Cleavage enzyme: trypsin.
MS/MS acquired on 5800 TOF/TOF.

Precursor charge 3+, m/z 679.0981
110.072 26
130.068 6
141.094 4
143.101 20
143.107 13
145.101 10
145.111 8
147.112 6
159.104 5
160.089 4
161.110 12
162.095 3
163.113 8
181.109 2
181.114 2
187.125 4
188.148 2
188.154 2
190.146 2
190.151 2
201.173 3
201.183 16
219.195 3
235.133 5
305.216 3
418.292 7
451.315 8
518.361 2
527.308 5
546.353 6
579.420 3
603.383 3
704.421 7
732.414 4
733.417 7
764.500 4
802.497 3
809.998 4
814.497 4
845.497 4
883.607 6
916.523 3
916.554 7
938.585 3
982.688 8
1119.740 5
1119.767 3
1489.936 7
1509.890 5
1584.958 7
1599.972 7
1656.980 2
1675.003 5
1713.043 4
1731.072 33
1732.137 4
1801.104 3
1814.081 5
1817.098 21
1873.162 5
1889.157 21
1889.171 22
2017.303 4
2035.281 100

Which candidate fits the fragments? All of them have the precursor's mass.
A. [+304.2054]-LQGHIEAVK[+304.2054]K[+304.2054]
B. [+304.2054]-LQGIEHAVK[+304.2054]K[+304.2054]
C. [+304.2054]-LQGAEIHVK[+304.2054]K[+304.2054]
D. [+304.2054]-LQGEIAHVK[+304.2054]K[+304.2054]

D = [+304.2054]-LQGEIAHVK[+304.2054]K[+304.2054]. The counts of b and y ions that match are 9 for A, 10 for B, 11 for C and 13 for D.

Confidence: almost certain, 99%
Marked peaks:
m/z 451.315: y(1)
m/z 883.607: y(2)
m/z 982.688: y(3)
m/z 1119.740: y(4)
m/z 1489.936: y(8)
m/z 418.292: b(1)
m/z 546.353: b(2)
m/z 603.383: b(3)
m/z 732.414: b(4)
m/z 845.497: b(5)
m/z 916.554: b(6)
m/z 527.308: b(7)^2
m/z 1584.958: b(9)
m/z 1599.972: y(9)-18
m/z 518.361: a(2)
m/z 704.421: a(4)
m/z 2035.281: p
m/z 110.072: immonium H